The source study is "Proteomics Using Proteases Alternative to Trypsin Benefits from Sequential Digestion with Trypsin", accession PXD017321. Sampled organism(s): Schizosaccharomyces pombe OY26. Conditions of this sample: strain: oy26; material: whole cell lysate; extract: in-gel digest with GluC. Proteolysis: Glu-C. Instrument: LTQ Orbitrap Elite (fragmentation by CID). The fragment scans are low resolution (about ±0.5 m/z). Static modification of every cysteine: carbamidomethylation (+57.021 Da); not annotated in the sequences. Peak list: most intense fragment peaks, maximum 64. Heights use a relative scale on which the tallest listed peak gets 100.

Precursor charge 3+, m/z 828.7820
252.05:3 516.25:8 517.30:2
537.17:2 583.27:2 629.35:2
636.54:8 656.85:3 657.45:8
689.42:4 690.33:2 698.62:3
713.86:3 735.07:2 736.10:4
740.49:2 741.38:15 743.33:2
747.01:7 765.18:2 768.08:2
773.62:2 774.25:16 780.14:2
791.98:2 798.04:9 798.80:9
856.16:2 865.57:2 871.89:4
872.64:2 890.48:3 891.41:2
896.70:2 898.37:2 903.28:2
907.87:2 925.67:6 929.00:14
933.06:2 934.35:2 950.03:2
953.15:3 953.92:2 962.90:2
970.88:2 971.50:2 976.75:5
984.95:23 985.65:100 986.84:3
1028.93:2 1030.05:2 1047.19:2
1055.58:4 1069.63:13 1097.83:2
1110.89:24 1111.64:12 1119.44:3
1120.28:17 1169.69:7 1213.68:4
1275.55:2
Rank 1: AVKGM(+15.99)WKPSAAQPIIFNLPATVE (highly likely)
Calculated monoisotopic mass: 2483.3247 Da
Mass error: -0.2 ppm
Share of listed intensity explained: 28%
Cleavages seen: 6 of 22
Protein: 2-isopropylmalate synthase (leu3, O59736)
Protein's organism: Schizosaccharomyces pombe
Peaks accounted for: 516.25: y5+, 517.30: y5+ M+1, 636.54: b12++, 657.45: b18+++, 689.42: b6+, 690.33: b6+ M+1, 741.38: b14++, 743.33: y7+, 798.04: b15++, 890.48: y8+, 984.95: b18++, 1055.58: b10-NH3+, 1110.89: b21-H2O++, 1213.68: y11+